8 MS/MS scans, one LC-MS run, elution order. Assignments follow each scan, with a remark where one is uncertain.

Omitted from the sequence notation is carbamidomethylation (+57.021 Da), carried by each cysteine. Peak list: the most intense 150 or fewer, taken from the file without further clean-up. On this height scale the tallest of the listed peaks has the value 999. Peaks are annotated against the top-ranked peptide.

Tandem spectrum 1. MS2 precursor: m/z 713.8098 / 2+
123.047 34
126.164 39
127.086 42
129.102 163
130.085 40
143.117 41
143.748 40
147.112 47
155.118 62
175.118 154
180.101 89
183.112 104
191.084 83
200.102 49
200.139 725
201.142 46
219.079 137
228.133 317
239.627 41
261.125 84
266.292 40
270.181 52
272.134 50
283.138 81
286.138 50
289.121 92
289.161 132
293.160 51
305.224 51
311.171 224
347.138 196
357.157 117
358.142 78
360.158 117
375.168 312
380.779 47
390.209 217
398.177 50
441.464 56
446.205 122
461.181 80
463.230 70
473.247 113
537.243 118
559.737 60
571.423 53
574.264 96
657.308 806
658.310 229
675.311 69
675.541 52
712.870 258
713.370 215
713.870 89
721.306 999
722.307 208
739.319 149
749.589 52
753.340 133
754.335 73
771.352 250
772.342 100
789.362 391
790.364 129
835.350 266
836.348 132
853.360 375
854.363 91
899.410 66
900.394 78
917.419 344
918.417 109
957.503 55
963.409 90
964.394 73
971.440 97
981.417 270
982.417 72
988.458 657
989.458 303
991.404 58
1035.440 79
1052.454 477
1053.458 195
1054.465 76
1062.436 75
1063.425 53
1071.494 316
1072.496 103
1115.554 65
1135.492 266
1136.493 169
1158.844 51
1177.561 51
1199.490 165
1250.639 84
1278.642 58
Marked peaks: y1 +R (175.118), y2 +N (289.161), y3 +T (390.209), y5 +W[+31.9898]M (739.319), y6 +N (853.360), y7 +Q (981.417), y8 +A (1052.454), y9 +M[+15.9949] (1199.490), b2 +NL (228.133), b3 +M[+15.9949] (375.168), b4 +A (446.205), b5 +Q (574.264), y2-NH3 (272.134), y5-H2O (721.306), y6-H2O (835.350), y7-H2O (963.409), y7-NH3 (964.394), y9-CH4SO (1135.492), b3-CH4SO (311.171), b3-H2O (357.157), b3-NH3 (358.142), a2 (200.139), internal M[+15.9949]A-CO (191.084), internal AQ (200.102), internal M[+15.9949]A (219.079), internal LM[+15.9949] (261.125), internal M[+15.9949]AQ (347.138), internal M[+15.9949]AQN (461.181), a2 13C (201.142), y5-H2O 13C (722.307), y6-H2O 13C (836.348), y6 13C (854.363), y7 13C (982.417), y8 13C (1053.458), y8 13C2 (1054.465), y9-CH4SO 13C (1136.493)
Shortlist:
#1 NLM[+15.9949]AQNW[+31.9898]MTNR (low)
#2 NLM[+15.9949]AQNWM[+31.9898]TNR (very low)
The site of the modification is ambiguous.

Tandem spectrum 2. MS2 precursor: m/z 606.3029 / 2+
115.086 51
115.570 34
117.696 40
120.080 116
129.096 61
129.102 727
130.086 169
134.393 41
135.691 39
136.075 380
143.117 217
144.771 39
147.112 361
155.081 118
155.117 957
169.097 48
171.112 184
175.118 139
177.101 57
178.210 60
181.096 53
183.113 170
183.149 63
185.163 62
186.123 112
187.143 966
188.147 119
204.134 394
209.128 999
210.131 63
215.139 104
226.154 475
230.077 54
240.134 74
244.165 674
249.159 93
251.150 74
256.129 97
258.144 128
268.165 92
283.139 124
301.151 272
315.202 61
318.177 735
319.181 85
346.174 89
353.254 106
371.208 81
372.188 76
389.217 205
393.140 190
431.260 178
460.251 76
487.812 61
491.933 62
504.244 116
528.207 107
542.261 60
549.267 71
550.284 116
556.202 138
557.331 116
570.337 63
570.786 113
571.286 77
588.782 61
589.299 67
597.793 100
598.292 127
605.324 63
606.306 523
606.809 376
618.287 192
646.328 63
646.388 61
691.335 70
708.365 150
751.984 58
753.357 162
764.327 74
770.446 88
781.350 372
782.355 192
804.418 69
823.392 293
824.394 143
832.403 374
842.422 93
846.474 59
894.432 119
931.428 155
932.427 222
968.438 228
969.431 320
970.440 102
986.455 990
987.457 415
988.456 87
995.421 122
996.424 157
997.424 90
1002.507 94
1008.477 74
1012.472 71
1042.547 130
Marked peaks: y1 +K (147.112), y2 +G (204.134), y3 +N (318.177), y4 +I (431.260), y6 +NY (708.365), y7 +D (823.392), y8 +Y (986.455), b2 +[+26.0157]-AK (226.154), b3 +Y (389.217), b4 +D (504.244), b5 +N (618.287), b6 +Y (781.350), b7 +I (894.432), b8 +N (1008.477), y1-H2O (129.102), y1-NH3 (130.086), y2-H2O (186.123), y3-NH3 (301.151), y6-NH3 (691.335), y6-NH3^2 (346.174), y8-H2O (968.438), y8-NH3 (969.431), y9-NH3^2 (549.267), b2-NH3 (209.128), b3-H2O (371.208), b3-NH3 (372.188), b6-NH3 (764.327), a6 (753.357), prec-NH3^2 (597.793), prec^2 (606.306), internal DN (230.077), internal YDN (393.140), internal YDNY (556.202), immonium Y (136.075), b2-NH3 13C (210.131), y3 13C (319.181), prec-NH3^2 13C (598.292), prec^2 13C (606.809), b6 13C (782.355), y7 13C (824.394), y8-NH3 13C (970.440), y8 13C (987.457), y8 13C2 (988.456)
Shortlist:
#1 [+26.0157]-AKYDNYINGK (high)
Mods: an acetaldehyde adduct on the N-terminus
Monoisotopic mass: 1210.5982 Da

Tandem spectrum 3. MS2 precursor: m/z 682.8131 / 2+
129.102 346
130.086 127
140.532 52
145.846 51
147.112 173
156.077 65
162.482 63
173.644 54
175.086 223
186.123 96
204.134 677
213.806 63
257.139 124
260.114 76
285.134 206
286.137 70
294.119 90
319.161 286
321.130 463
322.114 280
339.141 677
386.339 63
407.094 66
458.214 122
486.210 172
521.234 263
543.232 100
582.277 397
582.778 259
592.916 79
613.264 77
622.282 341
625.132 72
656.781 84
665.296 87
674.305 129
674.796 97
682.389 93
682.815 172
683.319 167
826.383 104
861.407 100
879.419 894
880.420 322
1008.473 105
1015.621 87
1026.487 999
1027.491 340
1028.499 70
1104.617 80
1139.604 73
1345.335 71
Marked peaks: y1 +K (147.112), y2 +G (204.134), y3 +D (319.161), y4 +W[+15.9949] (521.234), y5 +T (622.282), y8 +GSL (879.419), y9 +F (1026.487), y10^2 +H (582.277), b3 +SNH (339.141), b4 +F (486.210), b5 +G (543.232), y1-H2O (129.102), y1-NH3 (130.086), y2-H2O (186.123), y8-H2O (861.407), y9-H2O (1008.473), b3-H2O (321.130), b3-NH3 (322.114), b8-H2O (826.383), a4 (458.214), prec-NH3^2 (674.305), prec^2 (682.815), internal HF-CO (257.139), internal HF (285.134), internal HF 13C (286.137), y10^2 13C (582.778), prec^2 13C (683.319), y8 13C (880.420), y9 13C (1027.491), y9 13C2 (1028.499)
Shortlist:
#1 SNHFGSLTW[+15.9949]DGK (high)
Mods: oxidation on W9
Monoisotopic mass: 1363.6157 Da

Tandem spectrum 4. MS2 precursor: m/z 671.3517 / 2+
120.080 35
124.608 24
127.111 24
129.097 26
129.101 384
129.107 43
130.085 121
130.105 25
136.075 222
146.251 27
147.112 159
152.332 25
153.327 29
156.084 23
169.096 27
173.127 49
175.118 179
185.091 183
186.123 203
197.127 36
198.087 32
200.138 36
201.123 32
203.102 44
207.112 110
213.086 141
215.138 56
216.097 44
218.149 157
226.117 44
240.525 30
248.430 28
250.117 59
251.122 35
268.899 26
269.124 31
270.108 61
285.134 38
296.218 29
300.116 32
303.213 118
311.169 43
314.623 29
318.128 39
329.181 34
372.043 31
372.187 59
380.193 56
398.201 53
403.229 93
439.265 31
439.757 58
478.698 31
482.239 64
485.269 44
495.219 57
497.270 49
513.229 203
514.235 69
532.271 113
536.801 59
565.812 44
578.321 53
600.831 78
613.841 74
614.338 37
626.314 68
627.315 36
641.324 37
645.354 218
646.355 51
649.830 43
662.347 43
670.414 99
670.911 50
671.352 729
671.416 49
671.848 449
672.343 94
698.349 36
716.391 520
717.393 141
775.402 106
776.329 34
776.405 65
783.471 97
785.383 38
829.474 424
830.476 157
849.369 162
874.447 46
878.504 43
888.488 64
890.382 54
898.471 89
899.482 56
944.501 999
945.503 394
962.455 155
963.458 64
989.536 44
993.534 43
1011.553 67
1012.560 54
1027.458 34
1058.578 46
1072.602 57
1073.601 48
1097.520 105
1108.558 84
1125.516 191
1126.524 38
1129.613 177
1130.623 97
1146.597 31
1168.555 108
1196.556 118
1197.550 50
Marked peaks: y1 +R (175.118), y3 +VE (403.229), y4 +E (532.271), y5 +L (645.354), y6 +A (716.391), y7 +I (829.474), y8 +D (944.501), y9 +K (1072.602), y9^2 (536.801), y10 +G (1129.613), y11^2 +A (600.831), b2 +[+26.0157]-DA (213.086), b3 +G (270.108), b4 +K (398.201), b5 +D (513.229), b6 +I (626.314), b4-H2O (380.193), b5-H2O (495.219), a2 (185.091), prec-H2O^2 (662.347), prec^2 (671.352), internal GK (186.123), internal AGKD (372.187), b5 13C (514.235), b6 13C (627.315), y5 13C (646.355), prec^2 13C (671.848), y6 13C (717.393), y7 13C (830.476), y8 13C (945.503), y9 13C (1073.601), y10 13C (1130.623)
Shortlist:
#1 [+26.0157]-DAGKDIALEVER (high)
Mods: an acetaldehyde adduct on the N-terminus
Monoisotopic mass: 1340.6936 Da

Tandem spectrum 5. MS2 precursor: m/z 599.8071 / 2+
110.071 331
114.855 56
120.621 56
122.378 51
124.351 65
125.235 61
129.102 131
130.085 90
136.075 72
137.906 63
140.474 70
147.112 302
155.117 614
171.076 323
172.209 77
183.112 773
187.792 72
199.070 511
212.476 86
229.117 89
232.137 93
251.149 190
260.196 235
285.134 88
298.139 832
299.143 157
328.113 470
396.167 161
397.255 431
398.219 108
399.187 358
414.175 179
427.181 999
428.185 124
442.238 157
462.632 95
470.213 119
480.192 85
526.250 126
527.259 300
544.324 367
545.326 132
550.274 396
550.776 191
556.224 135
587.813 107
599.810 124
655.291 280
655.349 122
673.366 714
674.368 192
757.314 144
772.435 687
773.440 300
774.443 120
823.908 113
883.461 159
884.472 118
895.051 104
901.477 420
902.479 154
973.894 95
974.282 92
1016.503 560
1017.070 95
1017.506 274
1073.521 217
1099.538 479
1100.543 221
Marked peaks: y1 +K (147.112), y2 +L (260.196), y3 +H (397.255), y4 +F (544.324), y5 +E (673.366), y6 +V (772.435), y7 +E (901.477), y8 +D (1016.503), y9 +G (1073.521), b2 +[+26.0157]-VG (183.112), b3 +D (298.139), b4 +E (427.181), b5 +V (526.250), b6 +E (655.291), b8^2 +FH (470.213), y1-H2O (129.102), y1-NH3 (130.085), y5-H2O (655.349), y7-H2O (883.461), y7-H2O^2 (442.238), a2 (155.117), a4 (399.187), prec^2 (599.810), internal EV (229.117), internal HL (251.149), internal FH (285.134), internal EFH-H2O (396.167), internal FHL (398.219), internal EFH (414.175), internal EFHL (527.259), immonium H (110.071), b3 13C (299.143), b4 13C (428.185), y4 13C (545.326), y5 13C (674.368), y6 13C (773.440), y6 13C2 (774.443), y7-H2O 13C (884.472), y7 13C (902.479), y8 13C (1017.506)
Shortlist:
#1 [+26.0157]-VGDEVEFHLK (very low)

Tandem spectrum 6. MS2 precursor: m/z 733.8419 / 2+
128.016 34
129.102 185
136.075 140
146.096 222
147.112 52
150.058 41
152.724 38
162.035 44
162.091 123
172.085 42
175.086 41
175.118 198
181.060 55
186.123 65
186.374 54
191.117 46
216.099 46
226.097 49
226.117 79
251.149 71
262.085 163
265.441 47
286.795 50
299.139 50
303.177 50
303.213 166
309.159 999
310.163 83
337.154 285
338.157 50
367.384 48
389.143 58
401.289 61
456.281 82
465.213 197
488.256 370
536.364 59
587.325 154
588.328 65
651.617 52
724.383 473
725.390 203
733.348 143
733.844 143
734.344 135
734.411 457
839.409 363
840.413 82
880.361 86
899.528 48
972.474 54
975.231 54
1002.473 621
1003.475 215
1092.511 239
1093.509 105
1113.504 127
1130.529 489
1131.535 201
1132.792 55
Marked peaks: y1 +R (175.118), y3 +GA (303.177), y5 +GQ (488.256), y6 +V (587.325), y7 +H (724.383), y8 +D (839.409), y9 +Y (1002.473), y10 +Q (1130.529), b2 +[+26.0157]-YF (337.154), b3 +Q (465.213), b6 +YDH (880.361), y10-NH3 (1113.504), a1 (162.091), a2 (309.159), prec^2 (733.844), immonium Y (136.075), a2 13C (310.163), b2 13C (338.157), y6 13C (588.328), y7 13C (725.390), prec^2 13C (734.344), y8 13C (840.413), y9 13C (1003.475), y10 13C (1131.535)
Shortlist:
#1 [+26.0157]-YFQYDHVGQGAR (moderate)

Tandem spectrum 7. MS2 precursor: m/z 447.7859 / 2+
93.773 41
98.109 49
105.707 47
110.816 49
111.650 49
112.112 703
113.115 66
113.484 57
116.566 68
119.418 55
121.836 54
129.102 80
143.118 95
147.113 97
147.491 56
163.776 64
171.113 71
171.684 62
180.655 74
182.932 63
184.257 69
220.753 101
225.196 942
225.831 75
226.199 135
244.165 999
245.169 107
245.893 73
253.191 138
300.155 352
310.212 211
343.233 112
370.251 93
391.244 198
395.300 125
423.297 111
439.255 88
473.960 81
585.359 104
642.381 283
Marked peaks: y1 +K (147.113), y2 +P (244.165), y3 +V (343.233), y5 +IE (585.359), y6 +G (642.381), b2 +[+26.0157]-LL (253.191), b3 +G (310.212), b4 +I (423.297), y1-H2O (129.102), a1 (112.112), a2 (225.196), a4 (395.300), internal LG-CO (143.118), internal LG (171.113), internal GIE (300.155), internal IEVP (439.255), a1 13C (113.115), a2 13C (226.199), y2 13C (245.169)
Shortlist:
#1 [+26.0157]-LLGIEVPK (high)
Mods: an acetaldehyde adduct on the N-terminus
Monoisotopic mass: 893.5586 Da

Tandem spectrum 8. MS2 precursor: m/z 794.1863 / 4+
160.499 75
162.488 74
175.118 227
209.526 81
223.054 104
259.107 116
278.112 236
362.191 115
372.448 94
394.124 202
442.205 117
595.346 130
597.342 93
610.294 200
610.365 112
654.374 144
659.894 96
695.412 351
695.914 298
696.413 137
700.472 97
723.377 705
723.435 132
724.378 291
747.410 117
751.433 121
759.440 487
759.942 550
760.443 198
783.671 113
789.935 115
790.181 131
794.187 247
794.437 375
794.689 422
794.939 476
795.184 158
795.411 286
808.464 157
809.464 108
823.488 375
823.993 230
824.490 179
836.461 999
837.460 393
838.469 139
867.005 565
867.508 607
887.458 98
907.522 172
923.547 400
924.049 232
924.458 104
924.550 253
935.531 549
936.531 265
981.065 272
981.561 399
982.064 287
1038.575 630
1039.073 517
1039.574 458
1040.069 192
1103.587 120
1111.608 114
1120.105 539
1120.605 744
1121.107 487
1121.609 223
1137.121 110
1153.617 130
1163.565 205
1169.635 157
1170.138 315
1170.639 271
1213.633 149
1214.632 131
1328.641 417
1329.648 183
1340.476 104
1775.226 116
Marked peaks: none made
Shortlist: unassigned

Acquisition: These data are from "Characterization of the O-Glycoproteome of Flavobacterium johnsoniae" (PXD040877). The sample derives from Flavobacterium johnsoniae UW101. The sample: strain: UW101; extract: SDS-PAGE gel bands, trypsin digest. Peptides were produced with trypsin as the protease. The instrument was Orbitrap Fusion Lumos.